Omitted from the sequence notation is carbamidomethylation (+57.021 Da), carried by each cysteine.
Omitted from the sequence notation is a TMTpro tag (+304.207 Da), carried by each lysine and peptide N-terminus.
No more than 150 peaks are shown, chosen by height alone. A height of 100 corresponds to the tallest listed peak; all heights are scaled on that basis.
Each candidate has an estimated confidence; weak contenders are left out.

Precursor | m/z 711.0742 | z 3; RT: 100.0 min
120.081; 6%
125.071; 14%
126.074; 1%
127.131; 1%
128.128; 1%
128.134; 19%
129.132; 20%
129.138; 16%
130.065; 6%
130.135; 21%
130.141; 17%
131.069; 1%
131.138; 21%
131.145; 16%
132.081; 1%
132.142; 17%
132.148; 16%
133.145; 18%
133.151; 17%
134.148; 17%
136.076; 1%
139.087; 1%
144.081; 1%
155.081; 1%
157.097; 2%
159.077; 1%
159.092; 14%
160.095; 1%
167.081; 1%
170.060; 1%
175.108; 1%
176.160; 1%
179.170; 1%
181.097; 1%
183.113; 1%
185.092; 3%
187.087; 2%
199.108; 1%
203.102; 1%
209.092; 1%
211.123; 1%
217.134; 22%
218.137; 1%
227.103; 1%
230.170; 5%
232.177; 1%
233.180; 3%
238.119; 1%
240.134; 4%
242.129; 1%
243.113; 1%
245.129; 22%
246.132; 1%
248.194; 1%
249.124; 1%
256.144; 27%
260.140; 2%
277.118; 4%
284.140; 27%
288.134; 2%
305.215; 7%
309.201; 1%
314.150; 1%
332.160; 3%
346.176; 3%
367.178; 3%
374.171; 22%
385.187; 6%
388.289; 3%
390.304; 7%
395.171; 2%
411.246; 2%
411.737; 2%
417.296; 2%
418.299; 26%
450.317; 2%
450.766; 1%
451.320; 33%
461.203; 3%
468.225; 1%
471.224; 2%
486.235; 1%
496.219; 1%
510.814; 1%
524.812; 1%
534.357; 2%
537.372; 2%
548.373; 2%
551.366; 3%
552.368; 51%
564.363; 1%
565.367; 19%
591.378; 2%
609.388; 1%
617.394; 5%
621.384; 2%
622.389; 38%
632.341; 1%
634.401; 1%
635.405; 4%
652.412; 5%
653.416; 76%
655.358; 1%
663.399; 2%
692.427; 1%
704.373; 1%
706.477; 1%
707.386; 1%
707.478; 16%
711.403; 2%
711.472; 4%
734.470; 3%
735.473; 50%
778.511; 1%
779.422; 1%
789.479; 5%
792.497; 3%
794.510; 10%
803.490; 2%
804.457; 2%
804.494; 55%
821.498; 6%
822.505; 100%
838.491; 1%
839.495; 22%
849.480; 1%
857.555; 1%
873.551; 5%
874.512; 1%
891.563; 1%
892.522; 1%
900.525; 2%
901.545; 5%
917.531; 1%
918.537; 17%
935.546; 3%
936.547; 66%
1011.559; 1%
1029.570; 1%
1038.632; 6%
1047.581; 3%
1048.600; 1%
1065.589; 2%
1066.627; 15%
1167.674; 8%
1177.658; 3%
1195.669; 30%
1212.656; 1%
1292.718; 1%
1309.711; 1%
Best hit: LFGLSPFEPWTTK
Estimated confidence: secure, 99%
Modifications: only the fixed ones
Chemical formula: C91[13C]14H157N17[15N]4O25
Theoretical neutral mass: 2130.2011 Da
Precursor error: -0.1 ppm
Explained intensity: 89%
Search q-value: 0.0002
Identified fragments: F immonium = 120.081 | reporter = 127.131 | reporter = 128.128 | reporter = 128.134 | reporter = 129.132 | reporter = 129.138 | reporter = 130.135 | reporter = 130.141 | reporter = 131.138 | reporter = 131.145 | reporter = 132.142 | reporter = 132.148 | reporter = 133.145 | reporter = 133.151 | reporter = 134.148 | int(SP-CO) = 157.097 | W immonium = 159.092 | W immonium 13C = 160.095 | int(SP-H2O) = 167.081 | int(TT-CO) = 175.108 | int(SP) = 185.092 | int(EP-CO) = 199.108 | int(TT) = 203.102 | int(EP-H2O) = 209.092 | int(PF-CO) = 217.134 | int(PF-CO) 13C = 218.137 | int(EP) = 227.103 | int(PF) = 245.129 | int(PF) 13C = 246.132 | int(FE-CO) = 249.124 | int(PW-CO) = 256.144 | int(WT-CO) = 260.140 | int(FE) = 277.118 | int(PW) = 284.140 | int(WT) = 288.134 | intact tag = 305.215 | int(SPF-H2O) = 314.150 | int(SPF) = 332.160 | int(PWT-H2O) = 367.178 | int(PFE) = 374.171 | int(PWT) = 385.187 | a1 = 390.304 | y4-H2O++ = 411.246 | y4-NH3++ = 411.737 | b1 = 418.299 | y1 = 451.320 | int(SPFE) = 461.203 | int(PFEP) = 471.224 | int(PWTT) = 486.235 | y2-H2O = 534.357 | a2 = 537.372 | y2 = 552.368 | b2 = 565.367 | b3 = 622.389 | y3-H2O = 635.405 | y3 = 653.416 | y8++ = 655.358 | a4 = 707.478 | b4 = 735.473 | a5 = 794.510 | b5-H2O = 804.494 | b5 = 822.505 | y4 = 839.495 | b6-H2O = 901.545 | y5-H2O = 918.537 | y5 = 936.547 | a7 = 1038.632 | y6-H2O = 1047.581 | y6 = 1065.589 | b7 = 1066.627 | a8 = 1167.674 | b8-H2O = 1177.658 | b8 = 1195.669 | y7 = 1212.656 | b9 = 1292.718 | y8 = 1309.711

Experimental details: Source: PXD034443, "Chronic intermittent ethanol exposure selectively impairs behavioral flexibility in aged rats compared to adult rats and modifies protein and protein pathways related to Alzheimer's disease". Sampled organism(s): Rattus norvegicus. Protease: trypsin. Data acquired on Q Exactive HF.